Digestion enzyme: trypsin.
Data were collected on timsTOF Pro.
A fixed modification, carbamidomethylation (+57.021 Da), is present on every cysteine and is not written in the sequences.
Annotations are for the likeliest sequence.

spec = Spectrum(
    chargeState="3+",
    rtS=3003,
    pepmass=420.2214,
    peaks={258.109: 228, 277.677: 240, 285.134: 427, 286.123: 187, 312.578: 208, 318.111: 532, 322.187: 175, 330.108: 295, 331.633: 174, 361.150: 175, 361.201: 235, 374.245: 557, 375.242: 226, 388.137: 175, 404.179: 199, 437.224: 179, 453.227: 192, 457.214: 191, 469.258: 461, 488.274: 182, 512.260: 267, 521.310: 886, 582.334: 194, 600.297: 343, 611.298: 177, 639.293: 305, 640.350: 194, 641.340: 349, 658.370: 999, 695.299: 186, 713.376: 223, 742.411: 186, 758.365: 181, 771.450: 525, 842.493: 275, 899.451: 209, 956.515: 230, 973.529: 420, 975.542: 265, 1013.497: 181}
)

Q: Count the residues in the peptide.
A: Peptide length = 11 residues.

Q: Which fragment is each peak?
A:
374.245 y3
521.310 y4
658.370 y5
771.450 y6
842.493 y7
973.529 y8
641.340 y5-NH3
956.515 y8-NH3
318.111 GEM internal
322.187 ALH internal
453.227 MALH internal
469.258 ALHF internal
512.260 HFLN internal

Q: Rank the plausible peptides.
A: {"VGEMALHFLNK": 0.90}

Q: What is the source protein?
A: T-complex protein 1 subunit theta (XAT740_LOCUS13466, A0A814H5G8, Adineta ricciae), residues 303 to 313 (other genes whose proteins hold it: 6).

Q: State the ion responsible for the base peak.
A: The ion at m/z 658.370 is y5, corresponding to the last 5 residues (HFLNK), charge 1+.

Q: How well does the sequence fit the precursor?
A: We calculate m/z 420.2253, so the error is -9.2 ppm.

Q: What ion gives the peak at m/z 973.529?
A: m/z 973.529: y8, the last 8 residues (MALHFLNK), charge 1+.